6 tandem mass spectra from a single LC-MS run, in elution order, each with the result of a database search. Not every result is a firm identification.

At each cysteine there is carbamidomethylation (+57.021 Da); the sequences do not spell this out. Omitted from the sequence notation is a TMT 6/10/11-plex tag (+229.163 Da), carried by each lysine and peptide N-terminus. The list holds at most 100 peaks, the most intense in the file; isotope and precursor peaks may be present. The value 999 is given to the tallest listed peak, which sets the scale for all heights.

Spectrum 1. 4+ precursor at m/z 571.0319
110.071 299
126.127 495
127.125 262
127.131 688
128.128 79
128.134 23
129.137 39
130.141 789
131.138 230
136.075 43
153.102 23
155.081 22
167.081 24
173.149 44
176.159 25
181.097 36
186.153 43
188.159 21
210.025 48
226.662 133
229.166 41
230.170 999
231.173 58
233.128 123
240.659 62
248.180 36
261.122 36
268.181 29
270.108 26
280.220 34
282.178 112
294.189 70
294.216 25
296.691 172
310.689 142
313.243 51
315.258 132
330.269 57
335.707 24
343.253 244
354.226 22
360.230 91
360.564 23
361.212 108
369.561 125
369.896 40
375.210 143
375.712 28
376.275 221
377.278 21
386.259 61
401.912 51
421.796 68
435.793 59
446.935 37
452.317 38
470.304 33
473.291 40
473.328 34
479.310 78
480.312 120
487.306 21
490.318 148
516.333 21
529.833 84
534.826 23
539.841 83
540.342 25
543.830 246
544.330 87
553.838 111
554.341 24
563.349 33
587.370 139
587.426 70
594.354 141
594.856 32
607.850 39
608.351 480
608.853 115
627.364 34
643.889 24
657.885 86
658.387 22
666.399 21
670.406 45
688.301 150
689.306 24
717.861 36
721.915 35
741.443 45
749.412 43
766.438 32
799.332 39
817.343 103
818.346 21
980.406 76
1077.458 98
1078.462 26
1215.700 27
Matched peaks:
ion	m/z
imm(H)	110.07
tag reporter	126.13
tag reporter	127.13
tag reporter	127.13
tag reporter	128.13
tag reporter	128.13
tag reporter	129.14
tag reporter	130.14
tag reporter	131.14
imm(Y)	136.08
intact tag	230.17
intact tag iso1	231.17
b2^2	240.66
b3-98^2	282.18
b4-98^2	310.69
a1	315.26
b1	343.25
b5-98^2	375.21
b5-98^2 iso1	375.71
y1	376.28
y1 iso1	377.28
a2	452.32
y2-17	473.29
b2	480.31
y2	490.32
int. GEK	544.33
b6-98^2	553.84
b6-98^2 iso1	554.34
b3-98	563.35
y7^2	717.86
b5-98	749.41
y4-18	799.33
y4	817.34
y4 iso1	818.35
y5	980.41
y6	1077.46
y6 iso1	1078.46
Rank 1: IHT[Phospho]GEKPYS[Phospho]CNK - 75%; IHT[Phospho]GEKPY[Phospho]SCNK - 25%
Positional isomers that this scan does not fully resolve.

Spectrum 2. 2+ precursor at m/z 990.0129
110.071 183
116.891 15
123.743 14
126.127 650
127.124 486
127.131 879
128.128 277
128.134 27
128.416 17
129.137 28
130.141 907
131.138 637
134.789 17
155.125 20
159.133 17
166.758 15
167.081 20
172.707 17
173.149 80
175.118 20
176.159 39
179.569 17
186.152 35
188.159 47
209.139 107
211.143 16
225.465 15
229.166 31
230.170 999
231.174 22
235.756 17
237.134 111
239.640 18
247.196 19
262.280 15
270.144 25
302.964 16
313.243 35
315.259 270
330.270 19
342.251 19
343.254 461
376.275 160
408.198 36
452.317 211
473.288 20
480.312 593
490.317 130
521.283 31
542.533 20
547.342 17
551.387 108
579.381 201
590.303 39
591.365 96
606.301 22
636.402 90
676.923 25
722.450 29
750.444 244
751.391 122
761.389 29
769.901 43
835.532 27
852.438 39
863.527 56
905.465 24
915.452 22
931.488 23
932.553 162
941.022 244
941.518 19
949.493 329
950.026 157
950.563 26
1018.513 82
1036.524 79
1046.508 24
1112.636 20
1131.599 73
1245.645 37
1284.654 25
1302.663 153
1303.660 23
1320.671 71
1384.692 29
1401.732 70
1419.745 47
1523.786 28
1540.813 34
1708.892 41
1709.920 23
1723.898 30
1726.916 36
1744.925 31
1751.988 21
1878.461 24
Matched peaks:
ion	m/z
imm(H)	110.07
tag reporter	126.13
tag reporter	127.12
tag reporter	127.13
tag reporter	128.13
tag reporter	128.13
tag reporter	129.14
tag reporter	130.14
tag reporter	131.14
int. HV-28	209.14
intact tag	230.17
intact tag iso1	231.17
int. HV	237.13
a1	315.26
b1	343.25
y1	376.28
int. HVGN	408.20
a2	452.32
y2-17	473.29
b2	480.31
y2	490.32
a3	551.39
b3	579.38
y3	591.37
b9-17^2	606.30
b4	636.40
a5	722.45
b5	750.44
y4	751.39
y12-98^2	769.90
a6	835.53
y5	852.44
b6	863.53
y6-18	931.49
b7-98	932.55
parent-98^2	941.02
parent-98^2 iso1	941.52
y6	949.49
y7-98	1018.51
y8-98	1131.60
y9-98	1245.65
y10-98	1302.66
y10-98 iso1	1303.66
y11-98	1401.73
Rank 1: LHVGNIS[Phospho]PTCTNK - 99%
Theoretical neutral mass: 1978.0113 Da; Mass error: -0.0 ppm; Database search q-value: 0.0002

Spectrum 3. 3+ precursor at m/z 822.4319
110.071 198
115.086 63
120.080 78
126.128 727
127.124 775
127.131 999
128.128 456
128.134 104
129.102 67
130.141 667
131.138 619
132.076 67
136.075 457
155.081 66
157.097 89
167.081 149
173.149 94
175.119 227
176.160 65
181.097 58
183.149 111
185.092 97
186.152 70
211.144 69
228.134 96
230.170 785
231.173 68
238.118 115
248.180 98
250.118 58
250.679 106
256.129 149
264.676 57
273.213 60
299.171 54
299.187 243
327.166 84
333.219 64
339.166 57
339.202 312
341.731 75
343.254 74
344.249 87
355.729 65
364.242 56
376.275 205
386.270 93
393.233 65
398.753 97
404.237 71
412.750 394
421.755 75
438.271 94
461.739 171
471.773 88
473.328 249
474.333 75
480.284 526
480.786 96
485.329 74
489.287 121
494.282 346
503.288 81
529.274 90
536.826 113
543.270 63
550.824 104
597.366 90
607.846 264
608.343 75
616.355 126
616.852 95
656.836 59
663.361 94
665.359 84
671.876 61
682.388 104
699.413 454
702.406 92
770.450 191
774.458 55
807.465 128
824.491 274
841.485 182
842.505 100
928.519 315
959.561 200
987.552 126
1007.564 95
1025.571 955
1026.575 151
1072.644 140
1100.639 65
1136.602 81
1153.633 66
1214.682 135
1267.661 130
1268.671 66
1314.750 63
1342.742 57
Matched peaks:
ion	m/z
tag reporter	126.13
tag reporter	127.12
tag reporter	127.13
tag reporter	128.13
tag reporter	128.13
tag reporter	130.14
tag reporter	131.14
imm(Y)	136.08
int. PS-28	157.10
int. PS-18	167.08
y1	175.12
int. PL-28	183.15
int. PS	185.09
int. PL	211.14
int. LN	228.13
intact tag	230.17
intact tag iso1	231.17
int. PSA-18	238.12
int. PSA	256.13
b3^2	264.68
b4-98^2	299.19
int. PSAA	327.17
b4-18^2	339.17
int. PLQ	339.20
b5-98^2	355.73
b1	386.27
b6-98^2	412.75
int. PLQV	438.27
b6^2	461.74
b7-98^2	494.28
b7^2	543.27
b8-98^2	550.82
b4-98	597.37
b9-98^2	607.85
b9-98^2 iso1	608.34
b9^2	656.84
b10-98^2	671.88
y6-17	682.39
y6	699.41
y7	770.45
b6-98	824.49
y8	841.49
y9	928.52
b7-98	987.55
y10-18	1007.56
y10	1025.57
y10 iso1	1026.58
b8-98	1100.64
y11-17	1136.60
y11	1153.63
b9-98	1214.68
b10-98	1342.74
Rank 1: RAAS[Phospho]LNYLNQPSAAPLQVSR - 99%
Theoretical neutral mass: 2464.2791 Da; Mass error: -2.1 ppm

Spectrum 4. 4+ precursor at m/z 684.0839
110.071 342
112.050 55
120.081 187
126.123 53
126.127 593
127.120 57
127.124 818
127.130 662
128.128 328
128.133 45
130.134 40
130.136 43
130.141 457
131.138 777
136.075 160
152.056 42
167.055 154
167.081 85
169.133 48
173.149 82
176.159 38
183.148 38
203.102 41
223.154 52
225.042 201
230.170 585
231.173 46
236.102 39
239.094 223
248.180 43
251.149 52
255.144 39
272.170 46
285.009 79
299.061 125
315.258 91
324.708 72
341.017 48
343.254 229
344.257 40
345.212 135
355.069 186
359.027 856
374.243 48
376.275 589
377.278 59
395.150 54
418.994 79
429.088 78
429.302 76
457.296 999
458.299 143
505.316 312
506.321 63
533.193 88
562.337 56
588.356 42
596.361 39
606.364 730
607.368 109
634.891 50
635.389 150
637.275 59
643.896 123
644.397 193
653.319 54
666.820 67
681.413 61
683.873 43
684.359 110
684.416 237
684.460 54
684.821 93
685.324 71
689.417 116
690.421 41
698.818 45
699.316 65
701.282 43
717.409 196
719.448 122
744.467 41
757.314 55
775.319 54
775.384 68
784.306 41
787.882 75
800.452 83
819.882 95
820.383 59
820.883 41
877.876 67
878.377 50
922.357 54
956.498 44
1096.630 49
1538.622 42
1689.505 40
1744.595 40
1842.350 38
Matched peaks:
ion	m/z
imm(H)	110.07
tag reporter	126.12
tag reporter	126.13
tag reporter	127.12
tag reporter	127.12
tag reporter	127.13
tag reporter	128.13
tag reporter	128.13
tag reporter	130.13
tag reporter	130.14
tag reporter	130.14
tag reporter	131.14
imm(Y)	136.08
intact tag	230.17
intact tag iso1	231.17
a1	315.26
b1	343.25
b1 iso1	344.26
y1	376.28
y1 iso1	377.28
int. PCH	395.15
a2	429.30
b2	457.30
b2 iso1	458.30
y2	505.32
y2 iso1	506.32
y3-18	588.36
y3	606.36
y3 iso1	607.37
int. PCHIE	637.28
a4	689.42
a4 iso1	690.42
b4	717.41
y4	719.45
int. PCHIEM[Oxidation]	784.31
b5-64	800.45
b12^2	877.88
b12^2 iso1	878.38
Rank 1: INPYM[Oxidation]SS[Phospho]PCHIEM[Oxidation]ILTEK - 70%; INPYM[Oxidation]S[Phospho]SPCHIEM[Oxidation]ILTEK - 20%
Positional isomers that this scan does not fully resolve.

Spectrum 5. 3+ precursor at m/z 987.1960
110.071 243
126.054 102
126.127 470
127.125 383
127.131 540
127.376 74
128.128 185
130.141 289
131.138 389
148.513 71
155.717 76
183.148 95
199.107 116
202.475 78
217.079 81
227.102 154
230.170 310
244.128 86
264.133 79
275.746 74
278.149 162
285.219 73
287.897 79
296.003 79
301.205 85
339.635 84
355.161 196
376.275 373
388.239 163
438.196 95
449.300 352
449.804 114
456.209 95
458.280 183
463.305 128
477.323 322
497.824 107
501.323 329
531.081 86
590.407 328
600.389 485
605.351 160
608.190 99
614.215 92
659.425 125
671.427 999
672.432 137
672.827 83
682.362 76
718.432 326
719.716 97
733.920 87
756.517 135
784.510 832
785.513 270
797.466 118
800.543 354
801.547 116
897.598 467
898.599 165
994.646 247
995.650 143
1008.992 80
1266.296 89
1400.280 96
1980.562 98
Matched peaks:
ion	m/z
tag reporter	126.13
tag reporter	127.13
tag reporter	127.13
tag reporter	128.13
tag reporter	130.14
tag reporter	131.14
int. PE-28	199.11
int. SE	217.08
int. PE	227.10
intact tag	230.17
b1	301.21
int. PEQ	355.16
y1	376.28
b2	388.24
y6^2	449.30
y6^2 iso1	449.80
int. PEQT	456.21
y2	477.32
y7^2	497.82
b3	501.32
y3	590.41
b4	600.39
b5	671.43
b5 iso1	672.43
a6	756.52
b6	784.51
b6 iso1	785.51
y5	800.54
y5 iso1	801.55
y6	897.60
y6 iso1	898.60
y7	994.65
y7 iso1	995.65
Rank 1: ASLVALPEQTASEEET[Phospho]PPPLLTK - 65%; ASLVALPEQT[Phospho]ASEEETPPPLLTK - 20%; ASLVALPEQTAS[Phospho]EEETPPPLLTK - 15%
Positional isomers that this scan does not fully resolve.

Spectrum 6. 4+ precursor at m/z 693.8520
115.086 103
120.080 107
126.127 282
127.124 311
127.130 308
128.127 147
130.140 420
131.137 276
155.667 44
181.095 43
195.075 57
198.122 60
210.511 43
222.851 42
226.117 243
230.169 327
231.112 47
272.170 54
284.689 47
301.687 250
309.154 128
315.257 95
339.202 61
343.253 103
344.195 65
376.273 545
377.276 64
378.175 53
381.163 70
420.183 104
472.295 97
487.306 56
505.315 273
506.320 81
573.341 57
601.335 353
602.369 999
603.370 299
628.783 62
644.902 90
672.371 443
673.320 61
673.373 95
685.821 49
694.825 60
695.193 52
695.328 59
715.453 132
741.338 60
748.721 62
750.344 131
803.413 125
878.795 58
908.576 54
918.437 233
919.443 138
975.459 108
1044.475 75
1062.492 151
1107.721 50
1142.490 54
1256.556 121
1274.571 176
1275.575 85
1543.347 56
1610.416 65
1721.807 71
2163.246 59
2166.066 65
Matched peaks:
ion	m/z
imm(F)	120.08
tag reporter	126.13
tag reporter	127.12
tag reporter	127.13
tag reporter	128.13
tag reporter	130.14
tag reporter	131.14
int. PQ-28	198.12
int. PQ	226.12
intact tag	230.17
y3^2	301.69
a1	315.26
int. PQL	339.20
b1	343.25
y1	376.27
y1 iso1	377.28
b2	472.30
y2-18	487.31
y2	505.32
y2 iso1	506.32
a3	573.34
b3	601.34
y3	602.37
y3 iso1	603.37
b4	672.37
b4 iso1	673.37
y4	715.45
b5	803.41
b6	918.44
b6 iso1	919.44
b7	975.46
b8-18	1044.48
b8	1062.49
b10-98	1274.57
b10-98 iso1	1275.58
Rank 1: IEEAMDGSET[Phospho]PQLFTVLPEK - 90%
Theoretical neutral mass: 2771.3746 Da; Mass error: +1.5 ppm; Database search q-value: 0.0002

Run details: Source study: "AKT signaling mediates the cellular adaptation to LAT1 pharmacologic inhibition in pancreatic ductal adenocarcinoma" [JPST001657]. The material is from Homo sapiens. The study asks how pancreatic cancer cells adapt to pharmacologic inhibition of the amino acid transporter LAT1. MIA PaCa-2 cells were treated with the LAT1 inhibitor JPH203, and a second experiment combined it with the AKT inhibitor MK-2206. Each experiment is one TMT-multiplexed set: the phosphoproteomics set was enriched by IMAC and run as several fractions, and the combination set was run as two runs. Cell lysates digested, labelled with tandem mass tags, phosphopeptides enriched by immobilized metal affinity chromatography (stepwise elution fractions); LC-MS/MS on a Q Exactive with MS2-based TMT quantitation. Digestion of the proteins employed trypsin. Instrument | Q Exactive.